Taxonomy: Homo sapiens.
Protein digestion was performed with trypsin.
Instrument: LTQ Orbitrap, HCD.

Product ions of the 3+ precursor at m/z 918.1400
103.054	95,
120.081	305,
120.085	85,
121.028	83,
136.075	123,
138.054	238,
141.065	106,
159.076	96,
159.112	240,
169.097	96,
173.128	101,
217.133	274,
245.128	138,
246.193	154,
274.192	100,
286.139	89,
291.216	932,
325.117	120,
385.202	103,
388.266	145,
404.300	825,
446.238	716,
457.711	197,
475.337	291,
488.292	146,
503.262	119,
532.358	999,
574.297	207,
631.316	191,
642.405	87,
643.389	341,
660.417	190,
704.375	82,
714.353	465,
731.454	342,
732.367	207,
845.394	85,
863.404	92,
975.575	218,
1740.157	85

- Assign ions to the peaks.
  y1 +K(itraq4) at 291.216, y2 +L at 404.300, y3 +A at 475.337, y4 +G at 532.358, y5 +Q at 660.417, y6 +A at 731.454, y8 +PF at 975.575, y8++ at 488.292, b3 +(itraq4)-VSN(deam) at 446.238, b4 +G at 503.262, b5 +A at 574.297, b6 +G at 631.316, b7 +T at 732.367, b8 +M at 863.404, y1-NH3 at 274.192, y5-NH3 at 643.389, b7-H2O at 714.353, b8-H2O at 845.394, a7 at 704.375, GT-H2O internal at 141.065, GT internal at 159.076, PF-CO internal at 217.133, PF internal at 245.128, VAD internal at 286.139, imm F at 120.081

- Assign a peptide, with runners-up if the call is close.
  (itraq4)-VSN(deam)GAGTMSVSLVADENPFAQGALK(itraq4), 0.95